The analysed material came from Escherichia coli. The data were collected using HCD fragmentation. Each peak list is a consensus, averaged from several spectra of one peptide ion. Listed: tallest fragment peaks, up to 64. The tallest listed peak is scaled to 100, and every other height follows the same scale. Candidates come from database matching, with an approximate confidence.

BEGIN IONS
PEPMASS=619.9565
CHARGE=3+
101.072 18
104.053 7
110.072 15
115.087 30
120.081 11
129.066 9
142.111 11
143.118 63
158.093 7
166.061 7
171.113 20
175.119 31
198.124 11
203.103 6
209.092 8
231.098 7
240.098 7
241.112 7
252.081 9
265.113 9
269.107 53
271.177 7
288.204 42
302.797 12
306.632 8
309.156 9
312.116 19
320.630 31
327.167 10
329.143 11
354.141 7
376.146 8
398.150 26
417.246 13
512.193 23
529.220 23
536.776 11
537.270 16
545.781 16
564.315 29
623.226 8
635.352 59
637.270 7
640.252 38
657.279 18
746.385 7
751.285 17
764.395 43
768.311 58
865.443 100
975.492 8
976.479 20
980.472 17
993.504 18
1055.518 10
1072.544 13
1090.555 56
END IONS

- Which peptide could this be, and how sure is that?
  MHENQQPQTEAFELR (confidence 0.99)

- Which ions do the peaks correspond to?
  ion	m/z
y1	175.12
y2	288.20
y3	417.25
y4	564.32
y5	635.35
y6	764.40
y7	865.44
y8	993.50
y9	1090.56
y9 2+	545.78
b2	269.11
b3	398.15
b4	512.19
b5	640.25
b5 2+	320.63
b6	768.31
y1-NH3	158.09
y2-NH3	271.18
y6-H2O	746.39
y8-H2O	975.49
y8-NH3	976.48
y9-H2O	1072.54
y9-H2O 2+	536.78
y9-NH3 2+	537.27
b5-NH3	623.23
b5-NH3 2+	312.12
b6-NH3	751.29
b6-NH3 2+	376.15
a2	241.11
int(TE-CO)	203.10
int(TE)	231.10
int(PQT-H2O)	309.16
int(PQT)	327.17
imm Q	101.07
imm M	104.05
imm H	110.07
imm F	120.08

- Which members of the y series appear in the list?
  y1, y2, y3, y4, y5, y6, y7, y8 and y9.

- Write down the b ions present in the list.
  b2, b3, b4, b5 and b6.